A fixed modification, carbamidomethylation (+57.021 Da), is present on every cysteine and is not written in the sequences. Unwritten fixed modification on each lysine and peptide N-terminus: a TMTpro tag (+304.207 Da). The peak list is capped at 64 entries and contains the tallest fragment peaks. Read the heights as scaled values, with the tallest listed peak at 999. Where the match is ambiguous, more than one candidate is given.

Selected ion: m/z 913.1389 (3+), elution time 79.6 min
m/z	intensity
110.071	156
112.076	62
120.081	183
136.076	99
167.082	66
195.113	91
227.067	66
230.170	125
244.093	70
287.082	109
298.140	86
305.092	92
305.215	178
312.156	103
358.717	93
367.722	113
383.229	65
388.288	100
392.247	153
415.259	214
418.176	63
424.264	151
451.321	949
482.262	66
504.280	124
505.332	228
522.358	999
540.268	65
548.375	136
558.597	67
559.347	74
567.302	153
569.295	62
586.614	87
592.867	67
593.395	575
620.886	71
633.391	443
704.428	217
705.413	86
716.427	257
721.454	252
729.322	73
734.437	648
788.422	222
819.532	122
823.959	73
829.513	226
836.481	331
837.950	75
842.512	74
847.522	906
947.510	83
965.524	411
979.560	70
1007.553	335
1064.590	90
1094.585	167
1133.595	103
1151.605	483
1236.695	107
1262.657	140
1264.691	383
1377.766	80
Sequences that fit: {"SIQTICSGLLT[Phospho]DVEDQAAK": "99%"}
Formula: C101[13C]14H196N25[15N]4O42PS | Monoisotopic mass: 2736.3902 Da | Intensity explained: 73% | Backbone bonds with an ion: 17 of 18 | Protein match: Lysine-specific demethylase RSBN1L (RSBN1L, Q6PCB5) | Location: 275-293 | Protein's organism: Homo sapiens | Order taken from the database: T11-D12
Fragment assignments: internal-DQ 244.093, internal-CSG-H2O 287.082, internal-CSG 305.092, intact tag 305.215, b1 392.247, internal-ICSG 418.176, y1 451.321, b2 505.332, y2 522.358, y3 593.395, b3 633.391, y4-NH3 704.428, b4-H2O 716.427, y4 721.454, b4 734.437, a5 819.532, b5-H2O 829.513, y5 836.481, b5 847.522, y6-H2O 947.510, y6 965.524, a6 979.560, b6 1007.553, y7 1064.590, b7 1094.585, b8-H2O 1133.595, b8 1151.605, a9 1236.695, y9-H3PO4 1262.657, b9 1264.691, b10 1377.766

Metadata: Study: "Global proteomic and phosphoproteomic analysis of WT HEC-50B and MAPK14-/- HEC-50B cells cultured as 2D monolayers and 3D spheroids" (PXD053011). The sample under study is from Homo sapiens. For digestion, trypsin was used. Precursors were fragmented using HCD; instrument: Orbitrap Exploris 480.